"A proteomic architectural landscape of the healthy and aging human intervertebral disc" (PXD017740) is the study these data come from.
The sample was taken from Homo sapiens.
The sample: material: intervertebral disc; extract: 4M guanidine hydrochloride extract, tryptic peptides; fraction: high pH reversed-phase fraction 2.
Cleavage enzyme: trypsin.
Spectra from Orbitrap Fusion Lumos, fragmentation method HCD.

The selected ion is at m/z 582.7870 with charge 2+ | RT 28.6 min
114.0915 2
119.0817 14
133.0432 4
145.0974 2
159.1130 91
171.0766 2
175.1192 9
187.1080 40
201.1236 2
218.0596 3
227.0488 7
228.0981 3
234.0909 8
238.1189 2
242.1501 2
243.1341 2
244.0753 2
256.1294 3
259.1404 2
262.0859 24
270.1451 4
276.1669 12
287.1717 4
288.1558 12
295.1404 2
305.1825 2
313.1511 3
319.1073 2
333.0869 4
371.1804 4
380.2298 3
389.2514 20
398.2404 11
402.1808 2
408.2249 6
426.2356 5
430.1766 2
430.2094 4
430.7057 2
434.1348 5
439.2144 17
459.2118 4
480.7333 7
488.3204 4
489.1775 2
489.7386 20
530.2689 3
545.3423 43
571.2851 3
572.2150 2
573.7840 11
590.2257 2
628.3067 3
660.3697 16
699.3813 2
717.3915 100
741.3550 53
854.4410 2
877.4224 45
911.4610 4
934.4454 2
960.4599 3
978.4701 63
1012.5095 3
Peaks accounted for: 175.1192 is y1 +R; 276.1669 is y2 +T; 389.2514 is y3 +I; 488.3204 is y4 +V; 545.3423 is y5 +G; 660.3697 is y6 +D; 717.3915 is y7 +G; 877.4224 is y8 +C[Carbamidomethyl]; 439.2144 is y8++; 978.4701 is y9 +T; 489.7386 is y9++; 187.1080 is b2 +SV; 288.1558 is b3 +T; 259.1404 is y2-NH3; 699.3813 is y7-H2O; 430.2094 is y8-H2O++; 430.7057 is y8-NH3++; 960.4599 is y9-H2O; 480.7333 is y9-H2O++; 530.2689 is y10-H2O++; 270.1451 is b3-H2O; 430.1766 is b4-H2O; 159.1130 is a2; 573.7840 is parent-H2O++; 201.1236 is internal VT; 218.0596 is internal C[Carbamidomethyl]G; 234.0909 is internal TC[Carbamidomethyl]-CO; 244.0753 is internal TC[Carbamidomethyl]-H2O; 262.0859 is internal TC[Carbamidomethyl]; 319.1073 is internal TC[Carbamidomethyl]G; 333.0869 is internal C[Carbamidomethyl]GD; 434.1348 is internal TC[Carbamidomethyl]GD; 133.0432 is imm(C(cam))
Proposed peptide: SVTC[Carbamidomethyl]GDGVITR (confidence 0.99)
Molecular formula: C46H81N15O18S; Calculated monoisotopic mass: 1163.5605 Da; Mass error: -0.9 ppm; Backbone bonds with an ion: 9 of 10; Protein: Thrombospondin-1 (THBS1, P07996); Location: 448-458; Taxon: Homo sapiens; Observed mass: 1163.559 Da; Termini: one end was not made by the enzyme; Stretches of unproven order: S1-V2